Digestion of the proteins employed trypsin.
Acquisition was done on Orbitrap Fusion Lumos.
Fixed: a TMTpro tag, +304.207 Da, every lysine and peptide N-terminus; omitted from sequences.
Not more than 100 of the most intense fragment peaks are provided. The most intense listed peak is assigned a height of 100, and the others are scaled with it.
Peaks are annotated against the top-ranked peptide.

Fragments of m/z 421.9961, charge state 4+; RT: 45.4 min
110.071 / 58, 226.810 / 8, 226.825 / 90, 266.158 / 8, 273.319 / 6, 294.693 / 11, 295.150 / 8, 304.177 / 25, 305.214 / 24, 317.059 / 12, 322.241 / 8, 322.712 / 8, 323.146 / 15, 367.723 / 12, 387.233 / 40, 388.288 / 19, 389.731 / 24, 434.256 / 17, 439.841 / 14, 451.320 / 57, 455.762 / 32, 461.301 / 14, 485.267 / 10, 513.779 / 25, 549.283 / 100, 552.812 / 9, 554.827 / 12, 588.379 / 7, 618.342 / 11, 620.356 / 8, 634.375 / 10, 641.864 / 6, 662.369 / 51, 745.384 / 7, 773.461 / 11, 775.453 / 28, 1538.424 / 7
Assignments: 549.28 (b2) | 110.07 (imm H) | 451.32 (y1) | 662.37 (b3) | 387.23 (y5 2+) | 455.76 (y6 2+) | 775.45 (b4) | 304.18 (y6 3+) | 513.78 (b7 2+) | 305.21 (intact tag) | 434.26 (b1) | 323.15 (HGGA internal) | 294.69 (y2 2+) | 773.46 (y5) | 485.27 (b6 2+) | 634.38 (a3) | 588.38 (y2)
Possible identities:
#1 EDLLHGGAHK, 99%
Mods: only the fixed ones; Elemental formula: C62[13C]14H123N17[15N]4O21; Theoretical neutral mass: 1683.9553 Da; Precursor error: -0.0 ppm; Share of listed intensity explained: 64%; Backbone bonds with an ion: 9 of 9; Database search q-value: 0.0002